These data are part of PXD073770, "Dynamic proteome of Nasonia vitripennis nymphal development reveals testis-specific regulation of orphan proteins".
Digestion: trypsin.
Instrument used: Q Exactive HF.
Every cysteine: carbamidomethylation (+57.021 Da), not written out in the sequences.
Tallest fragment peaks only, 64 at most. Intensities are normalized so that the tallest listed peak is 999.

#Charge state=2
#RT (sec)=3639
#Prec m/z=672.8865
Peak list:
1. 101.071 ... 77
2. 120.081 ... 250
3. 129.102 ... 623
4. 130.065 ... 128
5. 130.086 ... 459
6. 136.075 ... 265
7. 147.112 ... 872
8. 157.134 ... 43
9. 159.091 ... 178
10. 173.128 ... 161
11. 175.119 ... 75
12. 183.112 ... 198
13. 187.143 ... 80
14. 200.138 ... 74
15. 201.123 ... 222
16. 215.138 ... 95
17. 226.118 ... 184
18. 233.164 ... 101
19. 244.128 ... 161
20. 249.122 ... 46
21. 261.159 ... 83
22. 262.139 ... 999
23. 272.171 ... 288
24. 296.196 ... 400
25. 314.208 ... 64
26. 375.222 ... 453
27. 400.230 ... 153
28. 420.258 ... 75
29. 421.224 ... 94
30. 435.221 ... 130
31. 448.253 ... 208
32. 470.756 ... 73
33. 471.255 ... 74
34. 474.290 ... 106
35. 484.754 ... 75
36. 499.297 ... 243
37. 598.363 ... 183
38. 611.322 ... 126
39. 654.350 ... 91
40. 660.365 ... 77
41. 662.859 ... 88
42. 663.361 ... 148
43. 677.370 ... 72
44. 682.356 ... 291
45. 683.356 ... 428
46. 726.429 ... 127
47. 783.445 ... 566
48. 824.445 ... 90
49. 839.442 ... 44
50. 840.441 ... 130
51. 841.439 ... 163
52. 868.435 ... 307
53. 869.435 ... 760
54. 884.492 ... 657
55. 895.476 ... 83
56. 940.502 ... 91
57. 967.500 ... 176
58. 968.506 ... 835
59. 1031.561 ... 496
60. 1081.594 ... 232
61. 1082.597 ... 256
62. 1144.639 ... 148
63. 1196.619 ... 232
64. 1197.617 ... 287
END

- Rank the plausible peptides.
  VTLFTGQVVQPR, 99%

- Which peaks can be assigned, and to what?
  101.071 -> imm. Q, 120.081 -> imm. F, 173.128 -> a2, 175.119 -> y1, 183.112 -> b2-18, 201.123 -> b2, 272.171 -> y2, 296.196 -> b3-18, 314.208 -> b3, 400.230 -> y3, 499.297 -> y4, 598.363 -> y5, 726.429 -> y6, 783.445 -> y7, 884.492 -> y8, 1031.561 -> y9, 1144.639 -> y10

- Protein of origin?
  Serpin domain-containing protein (A0A7M7H1A2), residues 386 to 397.